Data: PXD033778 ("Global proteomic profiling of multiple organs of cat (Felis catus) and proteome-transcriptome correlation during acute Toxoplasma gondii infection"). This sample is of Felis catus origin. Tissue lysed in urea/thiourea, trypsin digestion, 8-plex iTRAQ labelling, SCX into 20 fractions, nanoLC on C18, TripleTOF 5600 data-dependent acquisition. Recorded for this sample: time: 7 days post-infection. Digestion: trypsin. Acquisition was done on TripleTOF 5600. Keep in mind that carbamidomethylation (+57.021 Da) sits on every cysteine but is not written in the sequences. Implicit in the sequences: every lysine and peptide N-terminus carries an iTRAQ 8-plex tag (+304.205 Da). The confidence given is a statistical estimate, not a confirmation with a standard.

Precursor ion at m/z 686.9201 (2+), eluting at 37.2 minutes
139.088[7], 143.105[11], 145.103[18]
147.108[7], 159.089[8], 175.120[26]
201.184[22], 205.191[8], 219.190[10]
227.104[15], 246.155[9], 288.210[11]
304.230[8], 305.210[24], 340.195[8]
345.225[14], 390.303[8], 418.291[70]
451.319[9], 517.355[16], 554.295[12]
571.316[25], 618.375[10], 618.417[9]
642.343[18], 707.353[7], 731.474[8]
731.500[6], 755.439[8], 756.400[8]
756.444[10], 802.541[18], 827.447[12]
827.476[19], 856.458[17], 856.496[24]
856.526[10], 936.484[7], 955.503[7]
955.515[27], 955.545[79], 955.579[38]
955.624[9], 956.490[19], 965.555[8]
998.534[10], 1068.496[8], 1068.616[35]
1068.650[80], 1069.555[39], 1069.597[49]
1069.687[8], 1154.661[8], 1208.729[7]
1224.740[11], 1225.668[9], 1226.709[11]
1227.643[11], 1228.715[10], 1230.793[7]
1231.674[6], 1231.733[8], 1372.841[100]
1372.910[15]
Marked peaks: 175.120 -> y1 | 345.225 -> y3 | 571.316 -> y5 | 755.439 -> y7 | 856.496 -> y8 | 955.545 -> y9 | 418.291 -> b1 | 517.355 -> b2 | 618.417 -> b3 | 731.500 -> b4 | 802.541 -> b5 | 554.295 -> y5-NH3 | 390.303 -> a1 | 1372.841 -> precursor
Assignment: IVTLAPELGR
P(correct): 99%
Modifications: only the fixed ones; Chemical formula: C55[13C]7H109N16[15N]O17; Matched intensity: 36%; Bond coverage: 7 of 9; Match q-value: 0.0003; Protein: N-acetylglucosamine-6-phosphate deacetylase (GTPBP3, A0ABI7WKQ7); Protein positions: 354-363; Observed mass: 1371.826 Da; Stretches of unproven order: P6-E7, L8-G9